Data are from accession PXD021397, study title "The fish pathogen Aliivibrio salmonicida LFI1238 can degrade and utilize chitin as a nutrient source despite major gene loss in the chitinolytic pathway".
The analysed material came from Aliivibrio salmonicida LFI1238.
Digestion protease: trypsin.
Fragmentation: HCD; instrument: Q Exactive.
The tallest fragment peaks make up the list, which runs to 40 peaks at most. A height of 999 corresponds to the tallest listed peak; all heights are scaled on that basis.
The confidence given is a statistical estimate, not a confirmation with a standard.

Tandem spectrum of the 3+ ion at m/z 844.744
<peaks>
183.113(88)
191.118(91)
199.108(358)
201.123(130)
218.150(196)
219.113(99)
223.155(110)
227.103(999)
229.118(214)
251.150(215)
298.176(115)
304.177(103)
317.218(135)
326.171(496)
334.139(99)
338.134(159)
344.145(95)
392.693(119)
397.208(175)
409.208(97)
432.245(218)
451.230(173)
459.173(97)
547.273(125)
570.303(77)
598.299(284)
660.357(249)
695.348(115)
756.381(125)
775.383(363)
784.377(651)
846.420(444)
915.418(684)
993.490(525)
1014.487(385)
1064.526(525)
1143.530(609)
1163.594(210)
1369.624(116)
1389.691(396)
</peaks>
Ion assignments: 218.150 = y2 +AK; 317.218 = y3 +V; 432.245 = y4 +D; 547.273 = y5 +D; 660.357 = y6 +L; 775.383 = y7 +D; 846.420 = y8 +A; 993.490 = y9 +F; 1064.526 = y10 +A; 1163.594 = y11 +V; 1389.691 = y13 +PE; 695.348 = y13(2+); 251.150 = b2 +HL; 451.230 = b4 +AE; 598.299 = b5 +F; 784.377 = b6 +W; 392.693 = b6(2+); 915.418 = b7 +M; 1014.487 = b8 +V; 1143.530 = b9 +E; 1369.624 = b11 +PE; 201.123 = y2-NH3; 304.177 = b3-H2O; 223.155 = a2; 570.303 = a5; 756.381 = a6; 191.118 = internal AF-CO; 199.108 = internal EP-CO; 219.113 = internal AF; 227.103 = internal EP; 229.118 = internal VE; 326.171 = internal VEP; 334.139 = internal FAD; 344.145 = internal DLD; 397.208 = internal PEVA; 459.173 = internal DLDD
Plausible peptides: {"HLAEFWMVEPEVAFADLDDVAK": "confident, 99%"}
Modifications: none
Molecular formula: C117H170N26O35S
Calculated monoisotopic mass: 2531.2043 Da
Bonds covered: 17 of 21
Protein match: Asparagine--tRNA ligase (asnS, B6EKD0)
Location: 243-264
Protein's organism: Aliivibrio salmonicida
Observed mass: 2531.210 Da